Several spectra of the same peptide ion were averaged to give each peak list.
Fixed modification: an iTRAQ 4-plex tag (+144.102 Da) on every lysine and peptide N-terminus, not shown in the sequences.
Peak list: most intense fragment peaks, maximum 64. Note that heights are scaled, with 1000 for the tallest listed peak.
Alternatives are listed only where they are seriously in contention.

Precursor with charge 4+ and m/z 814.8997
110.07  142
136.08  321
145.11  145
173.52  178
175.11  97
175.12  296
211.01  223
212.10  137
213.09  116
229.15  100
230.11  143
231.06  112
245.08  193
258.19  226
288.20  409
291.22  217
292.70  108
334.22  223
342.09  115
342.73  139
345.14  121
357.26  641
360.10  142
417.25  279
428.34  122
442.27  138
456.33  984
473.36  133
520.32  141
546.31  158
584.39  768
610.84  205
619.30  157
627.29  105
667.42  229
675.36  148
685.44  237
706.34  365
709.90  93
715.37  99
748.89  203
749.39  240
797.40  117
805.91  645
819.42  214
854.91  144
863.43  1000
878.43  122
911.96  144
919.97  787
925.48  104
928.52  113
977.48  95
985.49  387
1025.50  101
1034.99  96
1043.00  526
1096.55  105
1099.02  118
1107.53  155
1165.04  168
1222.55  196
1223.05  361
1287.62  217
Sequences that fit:
1. LVVQTQDDEDMLDNFEEKLSSDEIR: 99%
Chemical formula: C132[13C]6H222N34[15N]2O52S; Order taken from the database: S21-D22
Assignments:
110.07  142 unassigned
136.08  321 unassigned
145.11  145 cleaved tag
173.52  178 unassigned
175.11  97 unassigned
175.12  296 y1
211.01  223 unassigned
212.10  137 int QT-H2O
213.09  116 unassigned
229.15  100 unassigned
230.11  143 int QT
231.06  112 int DD
245.08  193 int DE
258.19  226 b1
288.20  409 y2
291.22  217 unassigned
292.70  108 unassigned
334.22  223 unassigned
342.09  115 int DDE-H2O
342.73  139 unassigned
345.14  121 int TQD
357.26  641 b2
360.10  142 int DDE
417.25  279 y3
428.34  122 a3
442.27  138 unassigned
456.33  984 b3
473.36  133 unassigned
520.32  141 unassigned
546.31  158 y8(2+)
584.39  768 b4
610.84  205 y9(2+)
619.30  157 y5
627.29  105 unassigned
667.42  229 b5-H2O
675.36  148 y10(2+)
685.44  237 b5
706.34  365 y6
709.90  93 unassigned
715.37  99 unassigned
748.89  203 y11(2+)
749.39  240 y11(2+) isotope
797.40  117 y12-NH3(2+)
805.91  645 y12(2+)
819.42  214 y7
854.91  144 y13-NH3(2+)
863.43  1000 y13(2+)
878.43  122 unassigned
911.96  144 unassigned
919.97  787 y14(2+)
925.48  104 unassigned
928.52  113 b7
977.48  95 unassigned
985.49  387 y15(2+)
1025.50  101 unassigned
1034.99  96 unassigned
1043.00  526 y16(2+)
1096.55  105 unassigned
1099.02  118 y17-NH3(2+)
1107.53  155 y17(2+)
1165.04  168 y18(2+)
1222.55  196 y19(2+)
1223.05  361 y19(2+) isotope
1287.62  217 b10

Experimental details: Origin (species): Plasmodium falciparum. MS/MS fragmentation: HCD.